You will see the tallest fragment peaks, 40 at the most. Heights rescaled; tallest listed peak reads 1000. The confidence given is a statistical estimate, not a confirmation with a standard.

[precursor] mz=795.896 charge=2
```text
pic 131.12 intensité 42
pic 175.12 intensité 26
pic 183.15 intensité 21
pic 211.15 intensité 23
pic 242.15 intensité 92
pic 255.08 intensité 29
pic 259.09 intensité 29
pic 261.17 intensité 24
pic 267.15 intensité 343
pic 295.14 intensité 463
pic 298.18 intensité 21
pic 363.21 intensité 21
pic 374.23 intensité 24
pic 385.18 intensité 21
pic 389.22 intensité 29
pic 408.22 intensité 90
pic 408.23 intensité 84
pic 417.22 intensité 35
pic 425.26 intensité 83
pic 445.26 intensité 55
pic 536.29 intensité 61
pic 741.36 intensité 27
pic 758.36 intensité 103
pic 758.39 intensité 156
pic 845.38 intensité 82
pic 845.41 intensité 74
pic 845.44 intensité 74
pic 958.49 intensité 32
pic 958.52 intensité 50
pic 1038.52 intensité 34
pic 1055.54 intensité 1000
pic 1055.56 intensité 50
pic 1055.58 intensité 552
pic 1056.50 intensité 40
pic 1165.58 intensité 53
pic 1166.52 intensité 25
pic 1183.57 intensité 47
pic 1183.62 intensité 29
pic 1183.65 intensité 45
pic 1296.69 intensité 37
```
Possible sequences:
#1 FFLQPLSPSEAAQR 0.99
PTMs: none; Chemical formula: C73H111N19O21; Theoretical neutral mass: 1589.8202 Da; Intensity explained: 63%; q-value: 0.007
Labelled peaks:
445.26	y4
758.39	y7
845.41	y8
958.49	y9
1055.54	y10
1183.62	y11
1296.69	y12
295.14	b2
408.23	b3
536.29	b4
741.36	y7-NH3
1038.52	y10-NH3
1165.58	y11-H2O
267.15	a2
183.15	int PL-CO
211.15	int PL
242.15	int LQ

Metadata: The sample originates from Arachis hypogaea. Conditions of this sample: run type: fraction series; material: shell; extract: high-pH reversed-phase peptide fraction; itraq channels: mixed treatment conditions. The proteins underwent trypsin digestion. The data come from TripleTOF 5600.